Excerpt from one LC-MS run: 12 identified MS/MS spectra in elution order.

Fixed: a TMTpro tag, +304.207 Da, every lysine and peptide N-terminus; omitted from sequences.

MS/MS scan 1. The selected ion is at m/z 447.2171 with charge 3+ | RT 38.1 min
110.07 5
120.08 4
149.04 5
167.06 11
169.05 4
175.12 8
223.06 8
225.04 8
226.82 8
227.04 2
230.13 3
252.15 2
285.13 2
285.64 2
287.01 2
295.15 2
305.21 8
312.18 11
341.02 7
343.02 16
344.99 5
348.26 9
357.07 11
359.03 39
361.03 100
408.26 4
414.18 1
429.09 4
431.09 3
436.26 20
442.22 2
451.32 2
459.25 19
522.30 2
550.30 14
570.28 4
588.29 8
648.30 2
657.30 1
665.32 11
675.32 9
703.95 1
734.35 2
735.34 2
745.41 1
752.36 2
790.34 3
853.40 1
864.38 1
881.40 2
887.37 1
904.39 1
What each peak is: 110.07 = H immonium, 120.08 = F immonium, 175.12 = y1, 230.13 = y3²⁺, 285.64 = y4-H2O²⁺, 295.15 = y2-NH3, 305.21 = whole tag, 312.18 = y2, 408.26 = a1, 414.18 = internal EFH, 436.26 = b1, 442.22 = y3-NH3, 459.25 = y3, 522.30 = a2, 550.30 = b2, 570.28 = y4-H2O, 588.29 = y4, 648.30 = b3-NH3, 657.30 = y5-H2O, 665.32 = b3, 675.32 = y5, 734.35 = b4-H2O, 735.34 = b4-NH3, 752.36 = b4, 790.34 = y6, 853.40 = a5, 864.38 = b5-NH3, 881.40 = b5, 887.37 = y7-NH3, 904.39 = y7
Proposed peptides:
- MNDSEFHR	confident
Mass error: -1.2 ppm
Share of listed intensity explained: 38%

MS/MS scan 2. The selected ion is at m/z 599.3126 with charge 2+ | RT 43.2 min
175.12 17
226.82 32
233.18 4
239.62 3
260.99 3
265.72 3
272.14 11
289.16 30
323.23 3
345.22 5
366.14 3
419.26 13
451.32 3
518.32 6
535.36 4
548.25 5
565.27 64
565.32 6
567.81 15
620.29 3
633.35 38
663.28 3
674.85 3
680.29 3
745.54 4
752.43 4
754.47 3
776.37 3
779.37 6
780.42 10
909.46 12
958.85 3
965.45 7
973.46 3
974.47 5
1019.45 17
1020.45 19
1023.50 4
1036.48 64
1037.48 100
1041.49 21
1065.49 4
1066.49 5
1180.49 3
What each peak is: 175.12 = y1, 272.14 = y2-NH3, 289.16 = y2, 419.26 = b1, 518.32 = b2, 548.25 = y4-NH3, 565.27 = y4, 633.35 = b3, 663.28 = y5-NH3, 680.29 = y5, 752.43 = a4, 779.37 = y6, 780.42 = b4, 909.46 = b5, 1023.50 = b6
Proposed peptides:
- NVDFENR	confident
Mass error: -0.3 ppm
Share of listed intensity explained: 39%

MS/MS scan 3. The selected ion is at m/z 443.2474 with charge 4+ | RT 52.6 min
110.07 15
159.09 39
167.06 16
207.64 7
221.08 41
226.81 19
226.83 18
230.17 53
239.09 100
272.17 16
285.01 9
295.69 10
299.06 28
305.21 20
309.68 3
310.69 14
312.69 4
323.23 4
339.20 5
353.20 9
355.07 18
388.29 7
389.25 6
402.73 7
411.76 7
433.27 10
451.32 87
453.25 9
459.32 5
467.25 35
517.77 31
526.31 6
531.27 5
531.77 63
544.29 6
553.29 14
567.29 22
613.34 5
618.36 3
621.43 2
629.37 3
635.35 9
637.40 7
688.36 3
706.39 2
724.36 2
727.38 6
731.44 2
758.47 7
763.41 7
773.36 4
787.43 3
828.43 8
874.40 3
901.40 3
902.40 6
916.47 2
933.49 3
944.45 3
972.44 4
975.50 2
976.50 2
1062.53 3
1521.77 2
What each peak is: 159.09 = W immonium, 305.21 = whole tag, 310.69 = y2-NH3²⁺, 353.20 = b3²⁺, 402.73 = b4²⁺, 451.32 = y1, 467.25 = b5²⁺, 531.77 = b6²⁺, 567.29 = b7²⁺, 637.40 = y2, 688.36 = b3-NH3, 787.43 = b4-NH3, 916.47 = b5-NH3, 933.49 = b5, 1062.53 = b6
Proposed peptides:
- RDEVEEAWK	confident
Mass error: +0.0 ppm
Share of listed intensity explained: 36%

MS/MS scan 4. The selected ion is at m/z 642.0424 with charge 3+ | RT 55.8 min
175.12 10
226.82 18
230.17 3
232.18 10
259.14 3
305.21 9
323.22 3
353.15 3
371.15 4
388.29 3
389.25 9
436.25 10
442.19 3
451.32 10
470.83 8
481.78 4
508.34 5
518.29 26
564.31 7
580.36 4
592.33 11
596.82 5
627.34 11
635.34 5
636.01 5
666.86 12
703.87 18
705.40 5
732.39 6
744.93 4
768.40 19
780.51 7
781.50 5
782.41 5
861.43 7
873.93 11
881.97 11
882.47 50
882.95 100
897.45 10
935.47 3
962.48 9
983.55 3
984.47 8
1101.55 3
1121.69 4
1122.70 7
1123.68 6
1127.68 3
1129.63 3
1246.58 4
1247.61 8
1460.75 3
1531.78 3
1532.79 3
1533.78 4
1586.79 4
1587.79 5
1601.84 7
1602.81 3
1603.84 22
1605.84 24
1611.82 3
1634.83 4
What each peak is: 305.21 = whole tag, 436.25 = b1, 451.32 = y1, 470.83 = y3²⁺, 508.34 = y2, 564.31 = b2, 635.34 = b3, 744.93 = y8²⁺, 782.41 = b4, 984.47 = b6
Proposed peptides:
- MQAFSDKGK	fairly confident
Mass error: -0.8 ppm
Share of listed intensity explained: 12%
Another precursor seems to contribute: TGELTRTEVDELTR, 3+, precursor 642.01. Ions: 175.12 = y1, 389.25 = y3, 518.29 = y4, 592.33 = b3, 705.40 = b4, 861.43 = y7, 962.48 = y8

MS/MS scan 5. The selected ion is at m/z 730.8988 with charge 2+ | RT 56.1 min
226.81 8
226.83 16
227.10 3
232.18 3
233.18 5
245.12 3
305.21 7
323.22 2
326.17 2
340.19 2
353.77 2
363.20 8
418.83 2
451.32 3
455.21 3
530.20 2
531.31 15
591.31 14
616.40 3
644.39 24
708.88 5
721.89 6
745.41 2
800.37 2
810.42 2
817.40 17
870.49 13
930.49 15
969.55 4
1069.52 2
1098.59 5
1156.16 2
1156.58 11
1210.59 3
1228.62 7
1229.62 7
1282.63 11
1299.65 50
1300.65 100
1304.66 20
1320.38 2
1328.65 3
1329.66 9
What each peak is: 245.12 = y2-NH3, 305.21 = whole tag, 326.17 = internal PEV, 340.19 = internal ELP, 363.20 = y3, 455.21 = internal PEVE, 531.31 = b2, 591.31 = y5, 616.40 = a3, 644.39 = b3, 721.89 = precursor-H2O²⁺, 800.37 = y7-NH3, 817.40 = y7, 870.49 = b5, 930.49 = y8, 969.55 = b6, 1098.59 = b7
Proposed peptides:
- PELPEVETSR	confident
Mass error: -0.9 ppm
Share of listed intensity explained: 34%

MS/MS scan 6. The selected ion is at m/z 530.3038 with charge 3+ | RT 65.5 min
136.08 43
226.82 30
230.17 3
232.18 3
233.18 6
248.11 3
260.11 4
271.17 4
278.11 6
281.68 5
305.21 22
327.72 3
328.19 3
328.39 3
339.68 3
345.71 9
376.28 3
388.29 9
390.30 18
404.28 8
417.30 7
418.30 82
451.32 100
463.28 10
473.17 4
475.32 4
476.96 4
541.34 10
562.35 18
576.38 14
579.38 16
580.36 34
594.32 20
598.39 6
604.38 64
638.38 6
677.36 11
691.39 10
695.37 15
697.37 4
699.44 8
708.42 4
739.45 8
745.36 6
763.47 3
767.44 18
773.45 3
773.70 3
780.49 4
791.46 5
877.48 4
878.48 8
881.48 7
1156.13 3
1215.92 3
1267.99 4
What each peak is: 136.08 = Y immonium, 278.11 = internal YN, 281.68 = y2-H2O²⁺, 305.21 = whole tag, 345.71 = y3-H2O²⁺, 390.30 = a1, 418.30 = b1, 451.32 = y1, 562.35 = y2-H2O, 576.38 = a2, 580.36 = y2, 604.38 = b2, 691.39 = y3-NH3, 708.42 = y3, 739.45 = a3, 767.44 = b3, 881.48 = b4
Proposed peptides:
- LWYNQEK	confident
Mass error: -0.7 ppm
Share of listed intensity explained: 64%

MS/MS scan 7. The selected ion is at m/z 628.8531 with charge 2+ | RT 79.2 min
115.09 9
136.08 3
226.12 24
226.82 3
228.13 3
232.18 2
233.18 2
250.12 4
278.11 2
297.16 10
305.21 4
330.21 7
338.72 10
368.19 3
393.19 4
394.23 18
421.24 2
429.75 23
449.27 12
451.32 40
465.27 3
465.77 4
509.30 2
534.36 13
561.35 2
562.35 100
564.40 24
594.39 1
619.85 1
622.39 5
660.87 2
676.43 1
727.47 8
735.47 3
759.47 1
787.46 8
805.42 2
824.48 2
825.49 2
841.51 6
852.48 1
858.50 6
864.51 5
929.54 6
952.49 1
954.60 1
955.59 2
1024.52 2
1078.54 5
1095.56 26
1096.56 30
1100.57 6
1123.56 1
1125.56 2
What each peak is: 305.21 = whole tag, 393.19 = y3, 509.30 = b2, 594.39 = a3, 619.85 = precursor-H2O²⁺, 622.39 = b3, 735.47 = b4, 805.42 = y7, 864.51 = b5
Proposed peptides:
- FGLLEMSR	fairly confident
Mass error: -0.2 ppm
Share of listed intensity explained: 6%
Another precursor seems to contribute: SGLPQAALNYIK, 3+, precursor 628.38. Ions: 449.27 = b2, 451.32 = y1, 562.35 = b3, 564.40 = y2, 727.47 = y3, 787.46 = b5, 841.51 = y4, 858.50 = b6, 929.54 = b7, 954.60 = y5

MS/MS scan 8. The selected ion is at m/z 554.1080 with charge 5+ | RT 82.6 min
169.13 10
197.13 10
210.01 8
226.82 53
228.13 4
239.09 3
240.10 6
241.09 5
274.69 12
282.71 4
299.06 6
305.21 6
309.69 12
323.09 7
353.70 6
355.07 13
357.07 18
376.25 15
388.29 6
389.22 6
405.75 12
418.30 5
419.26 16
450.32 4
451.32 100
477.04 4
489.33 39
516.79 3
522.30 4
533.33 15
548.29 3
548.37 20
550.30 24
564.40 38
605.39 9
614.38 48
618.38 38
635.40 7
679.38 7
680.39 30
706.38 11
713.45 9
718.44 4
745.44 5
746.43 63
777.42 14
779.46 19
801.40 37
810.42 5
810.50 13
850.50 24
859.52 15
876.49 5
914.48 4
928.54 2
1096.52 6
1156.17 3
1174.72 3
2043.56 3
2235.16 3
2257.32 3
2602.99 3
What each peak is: 228.13 = internal VGA, 274.69 = y2²⁺, 305.21 = whole tag, 419.26 = b1, 451.32 = y1, 522.30 = a2, 548.37 = y2, 550.30 = b2, 605.39 = y3, 706.38 = b4, 746.43 = y5-NH3, 777.42 = b5, 850.50 = y6, 876.49 = b6
Proposed peptides:
- NMVGAVVGVQPFGGEGLSGTGPK	fairly confident
Mass error: +0.2 ppm
Share of listed intensity explained: 35%
Another precursor seems to contribute: LDFVAPVYK, 3+, precursor 554.00. Ions: 533.33 = b2, 614.38 = y2, 680.39 = b3, 713.45 = y3, 779.46 = b4, 810.50 = y4

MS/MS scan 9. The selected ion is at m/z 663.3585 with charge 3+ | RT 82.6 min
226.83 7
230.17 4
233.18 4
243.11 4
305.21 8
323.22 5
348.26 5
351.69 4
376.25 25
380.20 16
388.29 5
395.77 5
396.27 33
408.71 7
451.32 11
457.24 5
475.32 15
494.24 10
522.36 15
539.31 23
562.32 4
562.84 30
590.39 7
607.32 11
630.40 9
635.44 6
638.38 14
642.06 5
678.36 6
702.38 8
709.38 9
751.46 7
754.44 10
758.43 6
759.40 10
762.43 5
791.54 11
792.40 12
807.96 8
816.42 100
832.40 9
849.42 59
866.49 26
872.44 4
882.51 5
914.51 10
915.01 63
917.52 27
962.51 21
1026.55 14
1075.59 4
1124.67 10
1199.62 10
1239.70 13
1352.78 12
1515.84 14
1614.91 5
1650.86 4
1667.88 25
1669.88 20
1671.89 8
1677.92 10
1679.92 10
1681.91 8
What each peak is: 243.11 = internal GNA, 305.21 = whole tag, 348.26 = a1, 376.25 = b1, 494.24 = y4, 539.31 = b2, 607.32 = y5, 678.36 = y6, 702.38 = b3, 759.40 = b4, 792.40 = y7, 816.42 = b5, 832.40 = y8-NH3, 849.42 = y8, 962.51 = y9, 1026.55 = b7, 1075.59 = y10
Proposed peptides:
- AYYGGPLIGNALSTMR	confident
Mass error: +0.8 ppm
Share of listed intensity explained: 37%
Another precursor seems to contribute: AVYLDFADAIKR, 3+, precursor 664.06. Ions: 475.32 = b2, 638.38 = b3, 751.46 = b4, 791.54 = y4, 866.49 = b5, 1124.67 = y7, 1199.62 = b8, 1239.70 = y8, 1352.78 = y9, 1515.84 = y10, 1614.91 = y11

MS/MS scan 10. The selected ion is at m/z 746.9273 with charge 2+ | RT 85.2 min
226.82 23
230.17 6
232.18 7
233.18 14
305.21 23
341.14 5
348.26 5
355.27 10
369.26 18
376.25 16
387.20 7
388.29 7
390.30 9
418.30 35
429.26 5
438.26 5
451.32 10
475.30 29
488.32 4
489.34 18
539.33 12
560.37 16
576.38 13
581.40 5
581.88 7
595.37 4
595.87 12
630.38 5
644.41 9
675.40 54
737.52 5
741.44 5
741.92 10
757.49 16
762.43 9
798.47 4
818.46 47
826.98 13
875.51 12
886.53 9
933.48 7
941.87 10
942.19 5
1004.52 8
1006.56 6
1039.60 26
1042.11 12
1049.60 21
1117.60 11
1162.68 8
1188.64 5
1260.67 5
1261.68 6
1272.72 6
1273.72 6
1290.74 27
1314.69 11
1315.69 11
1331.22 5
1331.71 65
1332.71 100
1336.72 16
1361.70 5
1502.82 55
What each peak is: 305.21 = whole tag, 348.26 = a1, 376.25 = b1, 489.34 = b2, 560.37 = b3, 675.40 = b4, 762.43 = b5, 818.46 = y7, 875.51 = b6, 933.48 = y8, 1004.52 = y9, 1006.56 = b7, 1117.60 = y10
Proposed peptides:
- ALADSLMQLAR	confident
Mass error: -0.2 ppm
Share of listed intensity explained: 24%

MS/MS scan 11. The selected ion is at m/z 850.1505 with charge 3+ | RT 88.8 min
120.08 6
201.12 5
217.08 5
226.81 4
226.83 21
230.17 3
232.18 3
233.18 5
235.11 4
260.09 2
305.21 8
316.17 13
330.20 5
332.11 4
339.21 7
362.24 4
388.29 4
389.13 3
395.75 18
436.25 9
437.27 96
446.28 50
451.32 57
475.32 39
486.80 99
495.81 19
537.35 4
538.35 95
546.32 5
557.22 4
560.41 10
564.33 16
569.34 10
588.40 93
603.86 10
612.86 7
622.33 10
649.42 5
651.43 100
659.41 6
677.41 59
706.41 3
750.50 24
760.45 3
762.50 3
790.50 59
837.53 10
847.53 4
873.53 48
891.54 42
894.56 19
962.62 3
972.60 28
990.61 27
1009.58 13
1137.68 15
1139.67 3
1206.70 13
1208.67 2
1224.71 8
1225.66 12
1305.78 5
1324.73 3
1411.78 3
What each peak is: 120.08 = F immonium, 201.12 = internal SL, 217.08 = internal SE, 235.11 = internal FS, 260.09 = internal DGS, 305.21 = whole tag, 332.11 = internal SED, 389.13 = internal SEDG, 451.32 = y1, 538.35 = y2, 546.32 = b3-H2O, 564.33 = b3, 649.42 = a4, 651.43 = y3, 659.41 = b4-H2O, 677.41 = b4, 750.50 = y4, 762.50 = a5, 790.50 = b5, 837.53 = y5, 873.53 = b6-H2O, 891.54 = b6, 894.56 = y6, 962.62 = a7, 972.60 = b7-H2O, 990.61 = b7, 1009.58 = y7, 1137.68 = b8, 1206.70 = b9-H2O, 1224.71 = b9, 1225.66 = y9, 1305.78 = b10-H2O, 1324.73 = y10
Proposed peptides:
- TASLITVFSVSEDGSVLSK	confident
Mass error: +0.2 ppm
Share of listed intensity explained: 56%

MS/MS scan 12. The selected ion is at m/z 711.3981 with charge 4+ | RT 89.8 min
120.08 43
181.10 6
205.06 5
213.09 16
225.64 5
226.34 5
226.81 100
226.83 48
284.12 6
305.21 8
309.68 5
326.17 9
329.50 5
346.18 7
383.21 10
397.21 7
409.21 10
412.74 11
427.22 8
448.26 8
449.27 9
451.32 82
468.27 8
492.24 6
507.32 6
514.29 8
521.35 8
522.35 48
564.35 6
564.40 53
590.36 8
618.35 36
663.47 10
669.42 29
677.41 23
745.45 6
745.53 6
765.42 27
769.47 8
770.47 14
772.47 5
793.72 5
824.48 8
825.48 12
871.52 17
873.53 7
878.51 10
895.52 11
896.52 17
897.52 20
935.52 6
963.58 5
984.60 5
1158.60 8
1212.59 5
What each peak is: 120.08 = F immonium, 305.21 = whole tag, 346.18 = internal PTF, 451.32 = y1, 564.40 = y2, 590.36 = a3, 618.35 = b3, 663.47 = y3, 765.42 = b4, 878.51 = b5, 963.58 = y6
Proposed peptides:
- ANQFLGM[Oxidation]EPLPTFIANDVIK	fairly confident
Mass error: +1.3 ppm
Share of listed intensity explained: 33%
Another precursor seems to contribute: TGTLFAMEQMGVAPDLTTFAK, 4+, precursor 710.13. Ions: 522.35 = y2, 669.42 = y3, 677.41 = b4, 770.47 = y4, 824.48 = b5, 871.52 = y5, 895.52 = b6

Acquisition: Digestion enzyme: trypsin. Mass spectrometer: Orbitrap Fusion Lumos.